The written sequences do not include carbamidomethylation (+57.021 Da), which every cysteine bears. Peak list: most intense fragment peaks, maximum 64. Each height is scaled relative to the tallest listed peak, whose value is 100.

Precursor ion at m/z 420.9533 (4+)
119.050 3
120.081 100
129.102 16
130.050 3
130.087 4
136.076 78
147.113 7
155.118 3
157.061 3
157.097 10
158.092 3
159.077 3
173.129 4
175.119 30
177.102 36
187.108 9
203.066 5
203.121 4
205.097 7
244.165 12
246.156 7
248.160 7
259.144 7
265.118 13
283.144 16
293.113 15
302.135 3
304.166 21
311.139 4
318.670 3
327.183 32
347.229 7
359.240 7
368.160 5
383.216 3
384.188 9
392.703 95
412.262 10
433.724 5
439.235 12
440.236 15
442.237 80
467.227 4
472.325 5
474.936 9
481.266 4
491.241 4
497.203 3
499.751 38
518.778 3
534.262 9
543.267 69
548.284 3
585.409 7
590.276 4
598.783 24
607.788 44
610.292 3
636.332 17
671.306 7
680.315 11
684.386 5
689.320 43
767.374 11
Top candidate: VGFYESDVMGRGHAR
Match confidence: firm, 99%
Modifications: none; Formula: C72H109N23O22S; Intensity explained: 86%; Bond coverage: 12 of 14; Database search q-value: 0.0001; Protein's organism: Homo sapiens; Neutral mass: 1679.784 Da
What each peak is:
119.050 3 unassigned
120.081 100 imm(F)
129.102 16 a2
130.050 3 unassigned
130.087 4 unassigned
136.076 78 imm(Y)
147.113 7 unassigned
155.118 3 unassigned
157.061 3 unassigned
157.097 10 b2
158.092 3 y1-NH3
159.077 3 unassigned
173.129 4 unassigned
175.119 30 y1
177.102 36 int GF-CO
187.108 9 unassigned
203.066 5 int SD
203.121 4 unassigned
205.097 7 int GF
244.165 12 unassigned
246.156 7 y2
248.160 7 unassigned
259.144 7 unassigned
265.118 13 int YE-CO
283.144 16 int FY-CO
293.113 15 int YE
302.135 3 int SDV
304.166 21 b3
311.139 4 int FY
318.670 3 y6-NH3^2+
327.183 32 y6^2+
347.229 7 unassigned
359.240 7 unassigned
368.160 5 int GFY
383.216 3 y3
384.188 9 y7-NH3^2+
392.703 95 y7^2+
412.262 10 unassigned
433.724 5 y8-NH3^2+
439.235 12 a4
440.236 15 y4
442.237 80 y8^2+
467.227 4 b4
472.325 5 unassigned
474.936 9 unassigned
481.266 4 unassigned
491.241 4 y9-NH3^2+
497.203 3 int GFYE
499.751 38 y9^2+
518.778 3 unassigned
534.262 9 y10-H2O^2+
543.267 69 y10^2+
548.284 3 unassigned
585.409 7 unassigned
590.276 4 unassigned
598.783 24 y11-H2O^2+
607.788 44 y11^2+
610.292 3 unassigned
636.332 17 y6-NH3
671.306 7 unassigned
680.315 11 y12-H2O^2+
684.386 5 unassigned
689.320 43 y12^2+
767.374 11 y7-NH3

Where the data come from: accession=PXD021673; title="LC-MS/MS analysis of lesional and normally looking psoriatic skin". The sample analysed here came from Homo sapiens. Experimental condition: material: healthy skin; clinical group: healthy volunteer. The proteins had been digested by trypsin. The instrument was Q Exactive, and the fragmentation method was HCD.